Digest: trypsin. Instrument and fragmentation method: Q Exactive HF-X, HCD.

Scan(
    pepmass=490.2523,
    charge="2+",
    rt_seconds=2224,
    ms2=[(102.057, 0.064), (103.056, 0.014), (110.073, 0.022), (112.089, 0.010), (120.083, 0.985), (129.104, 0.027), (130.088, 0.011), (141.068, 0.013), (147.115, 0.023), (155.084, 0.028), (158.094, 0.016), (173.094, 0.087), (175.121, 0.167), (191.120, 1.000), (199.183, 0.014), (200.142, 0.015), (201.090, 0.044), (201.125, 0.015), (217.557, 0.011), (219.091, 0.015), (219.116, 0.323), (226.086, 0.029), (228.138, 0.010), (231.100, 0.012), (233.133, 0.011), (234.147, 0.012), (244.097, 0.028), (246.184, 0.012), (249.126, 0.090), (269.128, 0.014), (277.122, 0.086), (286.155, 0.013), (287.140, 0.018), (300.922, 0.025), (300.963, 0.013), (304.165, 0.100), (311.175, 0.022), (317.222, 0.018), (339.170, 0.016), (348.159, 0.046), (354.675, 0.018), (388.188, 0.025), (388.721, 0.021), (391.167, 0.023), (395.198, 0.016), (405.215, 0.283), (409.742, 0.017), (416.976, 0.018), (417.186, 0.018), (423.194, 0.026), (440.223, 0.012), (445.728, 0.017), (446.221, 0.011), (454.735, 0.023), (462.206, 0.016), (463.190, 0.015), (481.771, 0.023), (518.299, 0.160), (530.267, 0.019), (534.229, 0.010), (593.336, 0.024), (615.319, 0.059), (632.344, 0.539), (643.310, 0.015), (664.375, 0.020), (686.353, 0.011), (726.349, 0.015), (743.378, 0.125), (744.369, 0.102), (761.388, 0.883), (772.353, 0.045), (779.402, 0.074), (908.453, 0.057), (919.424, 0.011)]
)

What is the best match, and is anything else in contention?
AFENLTER [firm]

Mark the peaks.
  175.121 y1
  304.165 y2
  405.215 y3
  518.299 y4
  632.344 y5
  761.388 y6
  908.453 y7
  454.735 y7++
  219.116 b2
  348.159 b3
  462.206 b4
  158.094 y1-NH3
  286.155 y2-H2O
  287.140 y2-NH3
  388.188 y3-NH3
  615.319 y5-NH3
  743.378 y6-H2O
  445.728 y7-H2O++
  446.221 y7-NH3++
  191.120 a2
  200.142 NL-CO internal
  226.086 EN-H2O internal
  228.138 NL internal
  231.100 TE internal
  244.097 EN internal
  249.126 FE-CO internal
  277.122 FE internal
  391.167 FEN internal
  102.057 imm. E
  112.089 imm. R-NH3
  120.083 imm. F
Probably co-isolated: AEDAFEAVK (2+, m/z 490.25): y1 147.115, b2 201.090, y2 246.184, y3 317.222, b5 534.229, y5 593.336, y6 664.375, y7 779.402